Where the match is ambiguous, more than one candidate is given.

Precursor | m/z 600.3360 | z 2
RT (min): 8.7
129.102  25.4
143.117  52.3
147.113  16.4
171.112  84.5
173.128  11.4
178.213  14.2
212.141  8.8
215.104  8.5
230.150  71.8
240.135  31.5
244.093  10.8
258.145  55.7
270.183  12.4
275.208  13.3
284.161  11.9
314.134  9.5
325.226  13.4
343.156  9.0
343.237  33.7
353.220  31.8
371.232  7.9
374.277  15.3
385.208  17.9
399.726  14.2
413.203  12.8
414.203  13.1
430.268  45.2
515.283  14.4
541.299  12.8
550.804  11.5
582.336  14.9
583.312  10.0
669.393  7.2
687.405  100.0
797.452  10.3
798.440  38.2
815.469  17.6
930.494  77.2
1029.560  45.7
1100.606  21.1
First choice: VAVDQPTDVKK
Assignment confidence: 0.99
Chemical formula: C52H90N14O18
Theoretical neutral mass: 1198.6558 Da
Cleavages seen: 8 of 10
Protein: Uncharacterized protein (I4F81_000079, A0ACC3BHV6)
Residues: 87-97
Residues whose order the peaks leave open: P6-D8
Explained peaks: 129.102 y1-H2O | 143.117 a2 | 147.113 y1 | 171.112 b2 | 215.104 internal-VD | 244.093 internal-DQ | 270.183 b3 | 275.208 y2 | 314.134 internal-PTD | 374.277 y3 | 385.208 b4 | 399.726 y7-NH3++ | 413.203 internal-PTDV | 515.283 y9++ | 541.299 internal-PTDVK | 550.804 y10++ | 669.393 y6-H2O | 687.405 y6 | 797.452 y7-H2O | 798.440 y7-NH3 | 815.469 y7 | 930.494 y8 | 1029.560 y9 | 1100.606 y10

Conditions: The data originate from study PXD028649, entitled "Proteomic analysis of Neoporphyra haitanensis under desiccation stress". Sample organism: Pyropia haitanensis. The digest was prepared with trypsin. Note that the data were acquired on Orbitrap Fusion Lumos with HCD fragmentation.